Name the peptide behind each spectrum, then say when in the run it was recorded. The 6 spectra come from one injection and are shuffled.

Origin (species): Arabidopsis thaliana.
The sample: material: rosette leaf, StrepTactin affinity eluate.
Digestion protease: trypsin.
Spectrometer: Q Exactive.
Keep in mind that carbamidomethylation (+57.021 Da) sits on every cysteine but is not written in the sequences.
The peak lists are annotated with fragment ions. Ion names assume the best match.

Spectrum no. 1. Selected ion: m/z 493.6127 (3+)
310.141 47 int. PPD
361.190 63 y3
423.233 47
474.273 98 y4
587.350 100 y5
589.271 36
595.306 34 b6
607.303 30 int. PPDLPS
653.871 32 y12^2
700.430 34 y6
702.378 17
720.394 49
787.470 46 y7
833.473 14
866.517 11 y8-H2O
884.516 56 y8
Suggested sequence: TAPPDLPSLLLDAR 0.99
Recorded at 30.3 min

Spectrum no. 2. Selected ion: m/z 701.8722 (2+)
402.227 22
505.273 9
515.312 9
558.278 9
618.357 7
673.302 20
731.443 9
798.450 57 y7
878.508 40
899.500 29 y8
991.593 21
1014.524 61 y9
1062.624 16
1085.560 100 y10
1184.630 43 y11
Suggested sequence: FAVADTPWISAPK 0.99
Apparently also in the isolation window: VNQAIFLLTTGAR, 2+, precursor 702.40. Ions: 505.273 is y5, 618.357 is y6, 731.443 is y7, 878.508 is y8, 991.593 is y9, 1062.624 is y10
Recorded at 26.9 min

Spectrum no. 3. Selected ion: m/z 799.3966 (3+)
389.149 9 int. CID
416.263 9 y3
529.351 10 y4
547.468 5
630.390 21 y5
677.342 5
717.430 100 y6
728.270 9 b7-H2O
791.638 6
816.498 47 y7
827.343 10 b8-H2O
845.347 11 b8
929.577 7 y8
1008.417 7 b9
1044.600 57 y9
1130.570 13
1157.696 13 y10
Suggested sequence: AEEDAETVYACIDLVSTIIQR 0.99
Recorded at 35.4 min

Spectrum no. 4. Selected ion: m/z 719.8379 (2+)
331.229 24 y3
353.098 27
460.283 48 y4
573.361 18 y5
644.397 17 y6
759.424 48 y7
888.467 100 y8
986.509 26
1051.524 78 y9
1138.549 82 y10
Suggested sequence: GNESYEDAIEALK 0.99
Recorded at 25.7 min

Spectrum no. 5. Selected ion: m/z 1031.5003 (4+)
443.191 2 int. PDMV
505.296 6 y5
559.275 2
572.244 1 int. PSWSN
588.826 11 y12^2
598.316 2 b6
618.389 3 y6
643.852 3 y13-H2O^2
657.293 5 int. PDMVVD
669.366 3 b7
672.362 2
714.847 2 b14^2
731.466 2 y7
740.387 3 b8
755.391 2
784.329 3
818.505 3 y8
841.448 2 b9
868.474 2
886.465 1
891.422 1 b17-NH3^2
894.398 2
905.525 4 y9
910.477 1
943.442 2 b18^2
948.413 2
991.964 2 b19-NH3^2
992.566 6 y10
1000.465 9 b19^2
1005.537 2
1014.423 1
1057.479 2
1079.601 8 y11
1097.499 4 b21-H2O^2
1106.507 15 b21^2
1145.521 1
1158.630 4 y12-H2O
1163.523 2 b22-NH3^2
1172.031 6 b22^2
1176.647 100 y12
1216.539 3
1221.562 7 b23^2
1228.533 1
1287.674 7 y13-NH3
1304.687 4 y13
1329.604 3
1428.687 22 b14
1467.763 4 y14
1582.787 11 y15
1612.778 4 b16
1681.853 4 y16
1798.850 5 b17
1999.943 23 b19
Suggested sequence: LVAGEQAATSEKDQPSWSNPDMVVDYQPSSSSLITIGSK 0.99
Recorded at 28.6 min

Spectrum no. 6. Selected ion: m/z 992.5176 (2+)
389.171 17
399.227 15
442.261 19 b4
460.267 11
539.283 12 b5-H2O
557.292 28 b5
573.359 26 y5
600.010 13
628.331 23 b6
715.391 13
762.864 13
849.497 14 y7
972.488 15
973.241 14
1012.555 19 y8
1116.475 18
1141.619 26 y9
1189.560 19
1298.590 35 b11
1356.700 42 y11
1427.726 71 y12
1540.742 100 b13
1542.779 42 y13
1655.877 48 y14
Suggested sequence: AKELDANTEYYIELLAK 0.99
Recorded at 28.7 min